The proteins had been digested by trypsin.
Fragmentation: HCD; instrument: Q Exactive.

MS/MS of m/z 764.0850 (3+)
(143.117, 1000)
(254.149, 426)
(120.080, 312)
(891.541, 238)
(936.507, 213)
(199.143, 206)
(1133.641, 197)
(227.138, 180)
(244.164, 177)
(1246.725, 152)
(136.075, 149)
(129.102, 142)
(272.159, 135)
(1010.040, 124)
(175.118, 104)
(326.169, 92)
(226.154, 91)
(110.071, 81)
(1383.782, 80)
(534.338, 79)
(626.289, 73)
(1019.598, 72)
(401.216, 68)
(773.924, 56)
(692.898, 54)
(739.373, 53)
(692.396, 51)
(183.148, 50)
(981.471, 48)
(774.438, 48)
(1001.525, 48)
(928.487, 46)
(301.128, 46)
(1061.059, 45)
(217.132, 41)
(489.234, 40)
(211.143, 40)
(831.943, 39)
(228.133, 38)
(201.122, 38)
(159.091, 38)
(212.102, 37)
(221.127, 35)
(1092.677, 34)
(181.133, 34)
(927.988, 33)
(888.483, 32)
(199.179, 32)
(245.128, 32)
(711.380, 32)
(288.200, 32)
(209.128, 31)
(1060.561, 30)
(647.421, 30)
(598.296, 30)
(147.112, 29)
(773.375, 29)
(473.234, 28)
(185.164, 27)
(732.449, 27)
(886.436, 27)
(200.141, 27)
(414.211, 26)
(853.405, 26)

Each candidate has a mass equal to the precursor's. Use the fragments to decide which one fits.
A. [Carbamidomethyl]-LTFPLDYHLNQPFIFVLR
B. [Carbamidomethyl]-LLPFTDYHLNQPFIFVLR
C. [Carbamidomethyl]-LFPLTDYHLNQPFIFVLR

(A)
Looking at matched b and y ions, we get 15 for A, 12 for B and 12 for C.

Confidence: 90%
Ion assignments:
mz,ion
175.118,y1
288.200,y2
534.338,y4
647.421,y5
891.541,y7
1019.598,y8
1133.641,y9
1246.725,y10
1383.782,y11
692.396,y11++
773.924,y12++
936.507,y15++
1010.040,y16++
1060.561,y17++
272.159,b2
927.988,y15-NH3++
1001.525,y16-NH3++
254.149,b2-H2O
401.216,b3-H2O
143.117,a1
244.164,a2
183.148,int. PL-CO
211.143,int. PL
217.132,int. FP-CO
228.133,int. LN
245.128,int. FP
301.128,int. YH
326.169,int. PLD
414.211,int. YHL
473.234,int. FPLD
489.234,int. PLDY
626.289,int. PLDYH
739.373,int. PLDYHL
110.071,imm(H)
120.080,imm(F)
136.075,imm(Y)
692.898,y11++ isotope
928.487,y15-NH3++ isotope
1061.059,y17++ isotope